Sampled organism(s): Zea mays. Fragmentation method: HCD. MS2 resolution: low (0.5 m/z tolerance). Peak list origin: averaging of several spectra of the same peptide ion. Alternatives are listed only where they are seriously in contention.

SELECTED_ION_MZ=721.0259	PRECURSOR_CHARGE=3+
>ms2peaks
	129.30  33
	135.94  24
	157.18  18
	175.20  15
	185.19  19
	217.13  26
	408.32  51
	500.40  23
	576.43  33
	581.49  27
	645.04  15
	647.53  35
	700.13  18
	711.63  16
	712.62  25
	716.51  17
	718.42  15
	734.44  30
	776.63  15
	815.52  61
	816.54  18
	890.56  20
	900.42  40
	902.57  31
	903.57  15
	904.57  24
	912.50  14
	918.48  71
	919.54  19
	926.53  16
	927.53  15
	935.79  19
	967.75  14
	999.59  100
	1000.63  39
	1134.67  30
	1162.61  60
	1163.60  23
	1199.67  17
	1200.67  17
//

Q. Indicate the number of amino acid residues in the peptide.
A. Length: 23 residues.

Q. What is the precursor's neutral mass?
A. 2160.056 Da; that is (m/z − 1.00728) times 3.

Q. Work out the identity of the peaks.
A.
mz,ion
175.20,y1 +R
576.43,y6
718.42,y8 +AA
815.52,y9 +P
408.32,y9++
902.57,y10 +S
999.59,y11 +P
500.40,y11++
734.44,b8
918.48,b10 +PS
1162.61,b12 +PF
157.18,y1-H2O
716.51,b8-H2O
900.42,b10-H2O
129.30,a1
890.56,a10
647.53,y7 or b7
816.54,y9 M+1
903.57,y10 M+1
919.54,b10 M+1
1000.63,y11 M+1
1163.60,b12 M+1

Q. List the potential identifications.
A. RGGTSSTSPSPFPSPAAAAGTTR (0.99)

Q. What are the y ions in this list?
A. y1, y6, y8, y9, y10 and y11.

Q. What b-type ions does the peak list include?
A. b8, b10 and b12.